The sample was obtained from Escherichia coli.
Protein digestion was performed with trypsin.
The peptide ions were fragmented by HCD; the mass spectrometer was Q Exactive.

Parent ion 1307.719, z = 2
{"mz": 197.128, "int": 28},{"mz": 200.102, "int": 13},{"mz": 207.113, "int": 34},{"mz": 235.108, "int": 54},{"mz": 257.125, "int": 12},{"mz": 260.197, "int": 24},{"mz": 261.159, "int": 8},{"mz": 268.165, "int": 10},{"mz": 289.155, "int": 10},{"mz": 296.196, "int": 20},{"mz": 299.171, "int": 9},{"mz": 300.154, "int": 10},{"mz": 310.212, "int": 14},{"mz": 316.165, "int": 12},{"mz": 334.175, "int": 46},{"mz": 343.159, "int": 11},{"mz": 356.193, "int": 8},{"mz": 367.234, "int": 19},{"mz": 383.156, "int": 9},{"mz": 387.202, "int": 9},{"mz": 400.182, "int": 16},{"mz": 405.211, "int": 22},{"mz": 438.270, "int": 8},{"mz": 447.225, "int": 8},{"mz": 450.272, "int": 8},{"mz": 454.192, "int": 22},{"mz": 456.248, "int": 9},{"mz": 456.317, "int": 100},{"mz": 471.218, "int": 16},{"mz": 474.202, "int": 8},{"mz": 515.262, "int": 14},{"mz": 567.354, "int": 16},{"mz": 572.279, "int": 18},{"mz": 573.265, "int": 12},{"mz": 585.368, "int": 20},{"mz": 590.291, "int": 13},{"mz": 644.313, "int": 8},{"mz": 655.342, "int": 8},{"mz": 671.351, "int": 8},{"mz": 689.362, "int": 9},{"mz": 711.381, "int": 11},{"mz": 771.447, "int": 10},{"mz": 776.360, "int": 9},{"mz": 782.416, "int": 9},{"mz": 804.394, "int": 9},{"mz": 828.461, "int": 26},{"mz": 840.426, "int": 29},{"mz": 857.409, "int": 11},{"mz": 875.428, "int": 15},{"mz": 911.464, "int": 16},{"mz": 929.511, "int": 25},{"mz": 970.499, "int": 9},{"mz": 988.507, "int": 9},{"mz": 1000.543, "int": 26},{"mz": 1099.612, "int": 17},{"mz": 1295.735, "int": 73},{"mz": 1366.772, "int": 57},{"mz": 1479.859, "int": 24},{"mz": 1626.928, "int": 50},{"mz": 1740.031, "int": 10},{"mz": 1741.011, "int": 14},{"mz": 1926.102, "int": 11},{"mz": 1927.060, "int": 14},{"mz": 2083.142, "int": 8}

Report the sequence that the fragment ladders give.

For precursor m/z 1307.719 and charge 2+: neutral mass 2613.423 Da.

From a start of water plus a proton (19.018), the y ions read from the C-terminal end:
y2 260.197: +241.179 = a gap, perhaps K + L/I
y4 456.317: +196.120 = a gap, perhaps P + V
y5 585.368: +129.051 = E
y6 771.447: +186.079 = W
y7 828.461: +57.014 = G
y8 929.511: +101.050 = T
y9 1000.543: +71.032 = A
y10 1099.612: +99.069 = V
y12 1295.735: +196.123 = a gap, perhaps P + V
y13 1366.772: +71.037 = A
y14 1479.859: +113.087 = L/I
y15 1626.928: +147.069 = F
y16 1740.031: +113.103 = L/I
y ion 1926.102: +186.071 = a gap, perhaps W, or A + D, or E + G
From the last y ion to the intact peptide (MH+): 688.33 = a gap of unknown composition

b series, N-terminal end first, starting from the mass of a proton (1.007):
b2 235.108: +234.101 = a gap, perhaps A + Y, or F + S, or H + P
b3 334.175: +99.067 = V
b4 405.211: +71.036 = A
b6 590.291: +185.080 = a gap, perhaps A + N, or G + Q
b7 689.362: +99.071 = V
b8 804.394: +115.032 = D
b9 875.428: +71.034 = A
b10 988.507: +113.079 = L/I

Result: [234.101 Da]VA[185.080 Da]VDALFLA[196.123 Da]VATGWE[196.120 Da][241.179 Da], incomplete where a mass is shown. L is written for L/I.

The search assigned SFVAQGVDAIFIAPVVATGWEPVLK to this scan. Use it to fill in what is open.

Gap 234.101 -> SF (234.100)
Gap 185.080 -> QG (185.080)
Gap 196.123 -> PV (196.121)
Gap 196.120 -> PV (196.121)
Gap 241.179 -> LK (241.179)
Total: 2613.421 Da calculated, 2613.423 Da from the precursor.

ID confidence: 99%
Fragment matches: 260.20 -> y2 | 456.32 -> y4 | 585.37 -> y5 | 771.45 -> y6 | 828.46 -> y7 | 929.51 -> y8 | 1000.54 -> y9 | 1099.61 -> y10 | 1295.74 -> y12 | 1366.77 -> y13 | 1479.86 -> y14 | 1626.93 -> y15 | 1740.03 -> y16 | 1926.10 -> y18 | 235.11 -> b2 | 334.18 -> b3 | 405.21 -> b4 | 590.29 -> b6 | 689.36 -> b7 | 804.39 -> b8 | 875.43 -> b9 | 988.51 -> b10 | 567.35 -> y5-H2O | 316.17 -> b3-H2O | 387.20 -> b4-H2O | 515.26 -> b5-H2O | 572.28 -> b6-H2O | 573.27 -> b6-NH3 | 671.35 -> b7-H2O | 857.41 -> b9-H2O | 970.50 -> b10-H2O | 207.11 -> a2 | 197.13 -> int. PV | 200.10 -> int. AQ | 257.13 -> int. AQG | 261.16 -> int. IF | 268.17 -> int. APV | 296.20 -> int. PVV | 299.17 -> int. VAQ | 300.15 -> int. DAI | 310.21 -> int. PVL | 343.16 -> int. GVDA | 356.19 -> int. VAQG | 367.23 -> int. APVV | 400.18 -> int. QGVD | 447.23 -> int. DAIF | 474.20 -> int. TGWE